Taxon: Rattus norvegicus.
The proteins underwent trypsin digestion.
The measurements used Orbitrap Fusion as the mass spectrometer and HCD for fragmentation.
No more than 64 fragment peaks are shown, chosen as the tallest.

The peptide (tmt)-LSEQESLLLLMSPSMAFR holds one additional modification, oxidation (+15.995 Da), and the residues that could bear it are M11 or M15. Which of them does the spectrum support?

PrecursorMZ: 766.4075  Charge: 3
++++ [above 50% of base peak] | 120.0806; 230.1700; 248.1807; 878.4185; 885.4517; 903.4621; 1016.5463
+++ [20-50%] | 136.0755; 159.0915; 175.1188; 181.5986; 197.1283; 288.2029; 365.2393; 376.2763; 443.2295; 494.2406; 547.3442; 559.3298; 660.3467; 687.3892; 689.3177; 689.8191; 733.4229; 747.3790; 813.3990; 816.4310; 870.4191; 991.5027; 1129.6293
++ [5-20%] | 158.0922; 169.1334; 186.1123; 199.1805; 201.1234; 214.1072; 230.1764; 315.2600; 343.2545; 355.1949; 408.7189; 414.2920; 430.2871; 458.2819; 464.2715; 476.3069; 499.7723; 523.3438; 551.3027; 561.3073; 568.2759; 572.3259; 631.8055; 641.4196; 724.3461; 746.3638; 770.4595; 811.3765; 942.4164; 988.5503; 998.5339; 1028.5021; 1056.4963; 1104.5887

The peptide is (tmt)-LSEQESLLLLMSPSM(ox)AFR; the site is M15. There is a fit between y6 at 724.3461 and y7 at 811.3765 and M15, and none between y6 at 724.3461 and y7 at 811.3765 and M11.

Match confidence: 98%
Assigned peaks:
- y1, 175.1188
- y6, 724.3461
- y7, 811.3765
- y8, 942.4164
- b1, 343.2545
- b2, 430.2871
- b3, 559.3298
- b4, 687.3892
- b5, 816.4310
- b6, 903.4621
- b7, 1016.5463
- b8, 1129.6293
- y1-NH3, 158.0922
- y6-CH4SO, 660.3467
- y7-CH4SO, 747.3790
- y8-CH4SO, 878.4185
- y9-CH4SO, 991.5027
- y10-CH4SO, 1104.5887
- b6-H2O, 885.4517
- b7-H2O, 998.5339
- a1, 315.2600
- a7, 988.5503
- imm(F), 120.0806
- intact tag, 230.1700